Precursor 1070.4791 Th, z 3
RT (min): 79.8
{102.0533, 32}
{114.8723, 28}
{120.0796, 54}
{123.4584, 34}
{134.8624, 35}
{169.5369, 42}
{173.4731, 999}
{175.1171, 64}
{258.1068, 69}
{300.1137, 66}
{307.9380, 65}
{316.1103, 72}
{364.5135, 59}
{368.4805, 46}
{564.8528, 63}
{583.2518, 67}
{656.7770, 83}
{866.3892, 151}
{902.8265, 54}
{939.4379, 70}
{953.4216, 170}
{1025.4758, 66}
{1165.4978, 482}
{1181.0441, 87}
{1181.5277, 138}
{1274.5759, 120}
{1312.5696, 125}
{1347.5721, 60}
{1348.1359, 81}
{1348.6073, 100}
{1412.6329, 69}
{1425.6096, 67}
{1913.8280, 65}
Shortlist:
1. AGEEEFWANQHPQPYLFPDSPGGTSYER [highly likely, 90%]
Modified residues: none | Formula: C145H197N37O47 | Mass error: -0.2 ppm | Share of listed intensity explained: 40% | Bond coverage: 7 of 27 | Observed mass: 3208.415 Da | Order not fixed by the main ion series: A1-E3, E4-W7, A8-L16, P18-D19, P21-E27
Assignments:
- y11, 1165.4978
- y9, 953.4216
- y8, 866.3892
- y12, 1312.5696
- y21++, 1181.0441
- y12++, 656.7770
- GEE internal, 316.1103
- b3, 258.1068
- y11++, 583.2518
- PDS internal, 300.1137
- y1, 175.1171
- Imm-F, 120.0796
- Imm-E, 102.0533

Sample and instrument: Species of origin: Labeo rohita. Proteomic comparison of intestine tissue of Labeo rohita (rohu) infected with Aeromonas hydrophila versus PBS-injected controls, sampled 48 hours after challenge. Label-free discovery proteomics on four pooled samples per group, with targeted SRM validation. Experimental condition: material: intestine tissue; treatment: vehicle (PBS injection); time: 48 hours post infection. The sample was digested using trypsin. Note that the data were acquired on Orbitrap Fusion with HCD fragmentation.